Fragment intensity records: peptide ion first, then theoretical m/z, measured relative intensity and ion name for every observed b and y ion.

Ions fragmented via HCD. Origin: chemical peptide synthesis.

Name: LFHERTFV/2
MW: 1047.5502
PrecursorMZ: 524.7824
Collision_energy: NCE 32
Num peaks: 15
118.086 3 y1
261.160 4 b2
265.155 3 y2
342.185 1 b5^2
392.709 4 b6^2
394.706 100 y6^2
398.219 8 b3
466.243 4 b7^2
468.240 25 y7^2
522.303 9 y4
651.346 36 y5
784.410 2 b6
788.405 50 y6
931.478 1 b7
935.473 9 y7

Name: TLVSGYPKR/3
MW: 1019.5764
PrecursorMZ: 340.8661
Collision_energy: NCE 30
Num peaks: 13
175.119 49 y1
200.637 8 y3^2
215.139 15 b2
282.169 10 y4^2
303.214 6 y2
310.679 9 y5^2
354.195 41 y6^2
400.267 72 y3
403.730 14 y7^2
563.330 9 y4
620.352 48 y5
707.383 100 y6
806.452 3 y7

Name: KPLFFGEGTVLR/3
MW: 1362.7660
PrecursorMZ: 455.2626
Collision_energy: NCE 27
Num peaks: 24
175.119 16 y1
194.139 4 y3^2
226.155 8 b2
244.663 5 y4^2
273.174 3 y5^2
288.203 47 y2
317.192 2 b5^2
339.239 13 b3
345.702 4 b6^2
387.271 57 y3
410.224 2 b7^2
438.734 1 b8^2
439.740 2 y8^2
486.307 69 b4
488.319 30 y4
545.341 100 y5
633.376 30 b5
674.383 16 y6
690.397 48 b6
731.405 21 y7
819.440 19 b7
876.461 8 b8
878.473 2 y8
977.509 4 b9

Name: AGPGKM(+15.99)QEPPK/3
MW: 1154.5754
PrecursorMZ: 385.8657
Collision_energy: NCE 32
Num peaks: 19
129.066 25 b2
147.113 16 y1
171.113 7 y3^2
226.119 2 b3
244.166 49 y2
279.639 2 b6^2
341.218 100 y3
373.181 2 y6^2
411.235 1 b5
437.229 4 y7^2
465.739 21 y8^2
470.261 5 y4
505.242 4 b10^2
514.266 20 y9^2
542.776 8 y10^2
558.270 4 b6
598.320 3 y5
745.355 9 y6
930.471 3 y8

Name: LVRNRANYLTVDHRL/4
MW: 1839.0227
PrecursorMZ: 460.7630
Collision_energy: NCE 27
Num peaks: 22
132.102 4 y1
213.135 21 y3^2
270.648 15 y4^2
288.203 8 y2
320.182 12 y5^2
329.854 2 b8^3
367.549 2 b9^3
370.706 7 y6^2
401.232 11 b10^3
412.746 23 b7^2
425.262 80 y3
494.278 88 b8^2
518.283 2 b13^3
540.289 70 y4
550.820 66 b9^2
570.317 3 b14^3
576.320 10 y14^3
601.344 100 b10^2
639.357 23 y5
650.878 13 b11^2
708.391 22 b12^2
740.405 16 y6

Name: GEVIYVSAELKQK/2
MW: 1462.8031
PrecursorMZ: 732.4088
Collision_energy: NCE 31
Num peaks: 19
147.113 4 y1
187.071 38 b2
275.171 6 y2
286.140 100 b3
399.224 25 b4
403.266 13 y3
516.350 10 y4
533.301 16 y9^2
562.287 13 b5
589.843 15 y10^2
639.377 12 y11^2
645.393 5 y5
661.356 5 b6
716.430 12 y6
803.462 64 y7
902.531 51 y8
1065.594 79 y9
1178.678 19 y10
1277.746 4 y11